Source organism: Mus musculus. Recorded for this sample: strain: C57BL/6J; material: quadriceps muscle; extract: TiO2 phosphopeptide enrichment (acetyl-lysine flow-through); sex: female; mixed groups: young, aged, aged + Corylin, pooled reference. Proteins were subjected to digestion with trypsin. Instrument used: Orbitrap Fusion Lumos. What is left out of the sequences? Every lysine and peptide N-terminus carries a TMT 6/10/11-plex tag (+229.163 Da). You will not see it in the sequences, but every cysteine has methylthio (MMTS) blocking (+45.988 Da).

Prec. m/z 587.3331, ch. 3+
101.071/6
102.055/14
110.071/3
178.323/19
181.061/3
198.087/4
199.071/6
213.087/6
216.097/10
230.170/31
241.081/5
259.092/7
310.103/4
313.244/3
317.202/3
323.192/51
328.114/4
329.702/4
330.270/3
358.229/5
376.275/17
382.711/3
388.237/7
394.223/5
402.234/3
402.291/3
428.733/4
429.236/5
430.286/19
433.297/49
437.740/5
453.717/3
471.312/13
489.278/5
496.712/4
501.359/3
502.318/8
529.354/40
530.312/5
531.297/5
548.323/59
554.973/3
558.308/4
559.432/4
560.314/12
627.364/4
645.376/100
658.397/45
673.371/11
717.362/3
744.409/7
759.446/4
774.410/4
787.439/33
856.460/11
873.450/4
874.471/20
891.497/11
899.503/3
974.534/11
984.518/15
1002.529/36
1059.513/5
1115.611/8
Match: SLVEESQLPDGK (high, 99%)
Mods: only the fixed ones
Elemental formula: C71[13C]8H132N16[15N]2O26
Mass error: +0.3 ppm
Share of listed intensity explained: 77%
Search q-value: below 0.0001
From protein: Titin (Ttn, A2ASS6)
Neutral mass: 1758.977 Da
Order not fixed by the main ion series: none
Annotation: y1 = 376.28, y2 = 433.30, y3 = 548.32, y4 = 645.38, y4++ = 323.19, b1 = 317.20, b2 = 430.29, b3 = 529.35, b4 = 658.40, b5 = 787.44, b6 = 874.47, b7 = 1002.53, b8 = 1115.61, y3-H2O = 530.31, y3-NH3 = 531.30, y4-H2O = 627.36, b6-H2O = 856.46, b7-H2O = 984.52, a2 = 402.29, a3 = 501.36, a5 = 759.45, a7 = 974.53, internal SQ-H2O = 198.09, internal PD = 213.09, internal SQ = 216.10, internal EE-H2O = 241.08, internal EE = 259.09, imm(Q) = 101.07, imm(E) = 102.06, cleaved tag = 230.17